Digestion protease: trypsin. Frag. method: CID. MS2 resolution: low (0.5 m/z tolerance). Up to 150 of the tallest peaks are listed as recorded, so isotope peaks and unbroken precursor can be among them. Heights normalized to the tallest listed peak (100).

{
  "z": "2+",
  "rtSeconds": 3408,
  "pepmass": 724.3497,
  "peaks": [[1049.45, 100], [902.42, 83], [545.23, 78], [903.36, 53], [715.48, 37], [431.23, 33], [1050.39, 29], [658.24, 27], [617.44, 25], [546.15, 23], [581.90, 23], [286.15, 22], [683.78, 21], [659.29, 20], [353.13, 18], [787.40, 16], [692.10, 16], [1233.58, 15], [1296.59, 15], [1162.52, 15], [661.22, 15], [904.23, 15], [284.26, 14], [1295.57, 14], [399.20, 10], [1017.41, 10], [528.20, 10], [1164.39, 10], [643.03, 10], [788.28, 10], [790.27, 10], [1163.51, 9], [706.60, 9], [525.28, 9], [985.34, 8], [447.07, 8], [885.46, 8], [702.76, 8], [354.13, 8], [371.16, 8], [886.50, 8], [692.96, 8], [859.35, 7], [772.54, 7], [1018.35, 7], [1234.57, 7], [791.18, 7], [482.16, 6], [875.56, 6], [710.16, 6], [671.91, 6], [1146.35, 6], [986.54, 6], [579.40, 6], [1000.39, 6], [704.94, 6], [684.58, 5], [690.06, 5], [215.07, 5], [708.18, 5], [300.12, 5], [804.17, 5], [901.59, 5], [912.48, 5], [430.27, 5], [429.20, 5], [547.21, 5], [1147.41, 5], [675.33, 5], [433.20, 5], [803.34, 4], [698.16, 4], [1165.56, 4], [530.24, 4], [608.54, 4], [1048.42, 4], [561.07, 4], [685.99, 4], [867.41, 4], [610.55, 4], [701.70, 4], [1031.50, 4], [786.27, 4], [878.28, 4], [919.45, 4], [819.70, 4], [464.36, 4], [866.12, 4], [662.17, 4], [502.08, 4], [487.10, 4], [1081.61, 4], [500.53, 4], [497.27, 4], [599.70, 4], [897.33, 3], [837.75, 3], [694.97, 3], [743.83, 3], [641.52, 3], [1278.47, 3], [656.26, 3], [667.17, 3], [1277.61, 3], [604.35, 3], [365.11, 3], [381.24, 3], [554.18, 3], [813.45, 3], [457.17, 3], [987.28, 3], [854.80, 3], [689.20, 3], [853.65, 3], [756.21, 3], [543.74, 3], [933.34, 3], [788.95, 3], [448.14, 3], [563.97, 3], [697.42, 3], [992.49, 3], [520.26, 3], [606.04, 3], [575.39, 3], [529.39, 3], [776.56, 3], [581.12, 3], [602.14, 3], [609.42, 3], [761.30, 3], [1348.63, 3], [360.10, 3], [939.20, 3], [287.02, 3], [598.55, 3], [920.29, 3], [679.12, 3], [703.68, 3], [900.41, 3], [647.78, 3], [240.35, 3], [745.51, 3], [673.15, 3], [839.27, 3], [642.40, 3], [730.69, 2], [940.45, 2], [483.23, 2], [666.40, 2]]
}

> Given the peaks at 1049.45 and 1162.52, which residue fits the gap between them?
The residue mass of leucine or isoleucine (L/I) is 113.08, which matches the gap of 113.07.

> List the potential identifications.
VDALM[Oxidation]DEINFMK[Label:13C(6)]
Confidence: confident

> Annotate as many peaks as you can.
215.07 [b2], 284.26 [y2], 286.15 [b3], 371.16 [a4], 381.24 [b4-18], 399.20 [b4], 431.23 [y3], 525.28 [y8^2+], 528.20 [b5-18 or y4-17], 545.23 [y4], 581.90 [y9^2+], 617.44 [y10^2+], 658.24 [y5], 661.22 [b6], 662.17 [b6 M+1], 715.48 [precursor-18^2+], 787.40 [y6], 788.28 [y6 M+1], 790.27 [b7], 885.46 [b8-18 or y7-17], 902.42 [y7], 1000.39 [b9-17], 1017.41 [b9], 1018.35 [b9 M+1], 1049.45 [y8], 1050.39 [y8 M+1], 1162.52 [y9], 1163.51 [y9 M+1], 1164.39 [b10], 1165.56 [b10 M+1], 1233.58 [y10], 1234.57 [y10 M+1], 1277.61 [b11-18], 1295.57 [b11], 1348.63 [y11]

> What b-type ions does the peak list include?
b2, b3, b4, b6, b7, b9, b10 and b11.

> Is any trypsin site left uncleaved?
No, none.

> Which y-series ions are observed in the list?
y2, y3, y4, y5, y6, y7, y8, y9, y10 and y11.

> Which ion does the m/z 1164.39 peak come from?
Identity of m/z 1164.39: b10 - the first 10 residues (VDALMDEINF), charge 1+.